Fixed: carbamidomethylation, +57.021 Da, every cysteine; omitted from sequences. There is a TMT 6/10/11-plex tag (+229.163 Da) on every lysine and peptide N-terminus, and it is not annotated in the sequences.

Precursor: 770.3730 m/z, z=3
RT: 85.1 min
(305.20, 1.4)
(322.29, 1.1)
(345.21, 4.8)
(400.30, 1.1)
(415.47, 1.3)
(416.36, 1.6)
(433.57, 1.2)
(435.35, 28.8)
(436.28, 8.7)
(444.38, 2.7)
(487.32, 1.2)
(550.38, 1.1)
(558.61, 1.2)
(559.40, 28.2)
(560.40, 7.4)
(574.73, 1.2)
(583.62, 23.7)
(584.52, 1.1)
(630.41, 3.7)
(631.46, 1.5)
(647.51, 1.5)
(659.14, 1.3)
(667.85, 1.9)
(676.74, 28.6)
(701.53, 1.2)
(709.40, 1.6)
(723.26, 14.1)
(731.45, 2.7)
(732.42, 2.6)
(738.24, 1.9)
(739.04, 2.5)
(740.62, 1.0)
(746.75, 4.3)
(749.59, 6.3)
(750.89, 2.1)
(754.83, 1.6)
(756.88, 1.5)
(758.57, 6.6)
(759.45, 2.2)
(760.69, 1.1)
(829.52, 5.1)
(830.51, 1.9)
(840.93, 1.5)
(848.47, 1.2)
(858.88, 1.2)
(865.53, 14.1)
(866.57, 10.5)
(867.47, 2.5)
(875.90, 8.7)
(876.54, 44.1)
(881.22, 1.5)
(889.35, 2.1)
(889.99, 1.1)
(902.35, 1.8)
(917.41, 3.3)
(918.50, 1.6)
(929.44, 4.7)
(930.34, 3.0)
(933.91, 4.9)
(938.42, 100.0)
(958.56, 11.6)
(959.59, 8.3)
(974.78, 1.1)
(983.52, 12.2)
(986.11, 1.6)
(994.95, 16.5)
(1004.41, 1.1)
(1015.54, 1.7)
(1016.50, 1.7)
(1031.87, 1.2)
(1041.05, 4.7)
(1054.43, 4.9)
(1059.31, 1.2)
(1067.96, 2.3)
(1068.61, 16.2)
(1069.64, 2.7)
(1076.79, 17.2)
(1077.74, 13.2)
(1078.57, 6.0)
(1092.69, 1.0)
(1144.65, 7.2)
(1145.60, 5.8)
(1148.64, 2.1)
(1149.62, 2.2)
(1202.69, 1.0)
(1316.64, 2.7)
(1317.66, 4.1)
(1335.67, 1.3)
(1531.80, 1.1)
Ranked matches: {"DVDAQAEGEGSRPSMDLFR": 0.99}
Modifications: only the fixed ones; Molecular formula: C93[13C]4H154N27[15N]O35S; Theoretical neutral mass: 2308.0957 Da; Precursor mass error: +0.7 ppm; Share of listed intensity explained: 42%; Bond coverage: 12 of 18; Protein match: G patch domain-containing protein 1 (GPATCH1, Q9BRR8); Organism: Homo sapiens; Neutral mass: 2308.097 Da; Residues whose order the peaks leave open: G8-E9, G10-R12, P13-D16
Assigned peaks: 435.35 y3 | 676.74 y12^2 | 559.40 b3 | 583.62 y10^2 | 994.95 b17^2 | 865.53 y7 | 723.26 b12^2 | 958.56 b7 | 875.90 y16^2 | 436.28 y3 iso1 | 959.59 b7 iso1 | 560.40 b3 iso1 | 1144.65 b9 | 758.57 b5 | 1145.60 b9 iso1 | 829.52 b6 | 345.21 b1 | 630.41 b4 | 444.38 b2 | 1067.96 b18^2 | 759.45 b5 iso1 | 1148.64 y10-NH3 | 830.51 b6 iso1 | 631.46 b4 iso1

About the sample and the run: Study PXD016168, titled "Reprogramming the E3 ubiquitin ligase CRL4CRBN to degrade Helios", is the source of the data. In terms of species, the sample is from Homo sapiens. Recorded for this sample: run type: fraction series; strain: Jurkat; material: cells; health: T-cell acute lymphoblastic leukemia cell line; time: 4 hours; tmt channels: vehicle (DMSO) x3, ALV1 1 µM, ALV2 1 µM; fraction: 20. Enzymatic digestion was performed using trypsin. These are CID spectra acquired on Orbitrap Fusion Lumos. Fragment masses are of low resolution, good to about 0.5 m/z.